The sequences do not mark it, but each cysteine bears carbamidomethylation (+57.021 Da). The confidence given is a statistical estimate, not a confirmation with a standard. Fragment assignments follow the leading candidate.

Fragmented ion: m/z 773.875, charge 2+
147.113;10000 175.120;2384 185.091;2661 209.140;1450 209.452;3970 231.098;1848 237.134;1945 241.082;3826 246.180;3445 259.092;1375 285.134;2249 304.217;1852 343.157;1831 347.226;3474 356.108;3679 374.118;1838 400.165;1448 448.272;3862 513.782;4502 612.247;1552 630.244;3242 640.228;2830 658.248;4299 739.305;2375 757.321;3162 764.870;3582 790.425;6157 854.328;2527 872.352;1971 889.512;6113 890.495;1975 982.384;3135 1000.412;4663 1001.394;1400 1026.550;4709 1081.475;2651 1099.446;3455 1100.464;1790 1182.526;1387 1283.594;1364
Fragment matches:
y1	147.113
y2	246.180
y3	347.226
y4	448.272
y7	790.425
y8	889.512
y9	1026.550
y9 2+	513.782
b2	259.092
b3	374.118
b5	658.248
b6	757.321
b7	872.352
b8	1000.412
b2-H2O	241.082
b3-H2O	356.108
b5-H2O	640.228
b6-H2O	739.305
b7-H2O	854.328
b8-H2O	982.384
b9-H2O	1081.475
b10-H2O	1182.526
a2	231.098
prec-H2O 2+	764.870
int(HV-CO)	209.140
int(HV)	237.134
int(FH)	285.134
Suggested sequence: EEDFHVDQVTTVK (very high)
Mods: none
Calculated monoisotopic mass: 1545.7311 Da
Share of listed intensity explained: 76%
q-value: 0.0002
Protein: Alpha-1-antitrypsin (SERPINA1, P01009)
Taxon: Homo sapiens

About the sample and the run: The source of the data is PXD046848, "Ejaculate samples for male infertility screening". The material is from Homo sapiens. Sample conditions: material: whole ejaculate; clinical group: healthy normozoospermic fertile. Peptides were generated by digestion with trypsin. Acquired on Q Exactive HF.